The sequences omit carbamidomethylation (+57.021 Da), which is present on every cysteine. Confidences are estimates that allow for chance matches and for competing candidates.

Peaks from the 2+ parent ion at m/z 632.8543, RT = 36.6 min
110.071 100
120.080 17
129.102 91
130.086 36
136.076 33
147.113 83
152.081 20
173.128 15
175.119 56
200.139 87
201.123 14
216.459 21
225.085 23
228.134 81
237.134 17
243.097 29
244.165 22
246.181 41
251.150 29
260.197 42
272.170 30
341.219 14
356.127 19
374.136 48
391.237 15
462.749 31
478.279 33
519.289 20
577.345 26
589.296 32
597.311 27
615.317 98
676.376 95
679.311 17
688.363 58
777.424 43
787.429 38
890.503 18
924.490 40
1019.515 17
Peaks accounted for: y1 +K 147.113, y2 +V 246.181, y6 589.296, y7 +V 688.363, y8 +V 787.429, y9 +H 924.490, y9++ 462.749, y10++ +I 519.289, b2 +NI 228.134, b3 +I 341.219, b4 +H 478.279, b5 +V 577.345, y1-H2O 129.102, y1-NH3 130.086, a2 200.139, HV internal 237.134, IH internal 251.150, imm. H 110.071
Best hit: NIIHVVGGNDVK
Assignment confidence: 99%
Modified residues: none; Theoretical neutral mass: 1263.6935 Da; Intensity explained: 54%; Backbone bonds with an ion: 7 of 11; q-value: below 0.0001; Protein match: Protein mono-ADP-ribosyltransferase PARP14 (Parp14, Q2EMV9); Protein positions: 1308-1319; Taxon: Mus musculus

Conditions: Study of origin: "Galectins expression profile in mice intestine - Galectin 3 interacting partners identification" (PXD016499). Sample: Mus musculus. Experimental condition: strain: C57BL/6; material: jejunum enterocytes. Protease: trypsin. Which fragmentation method? HCD.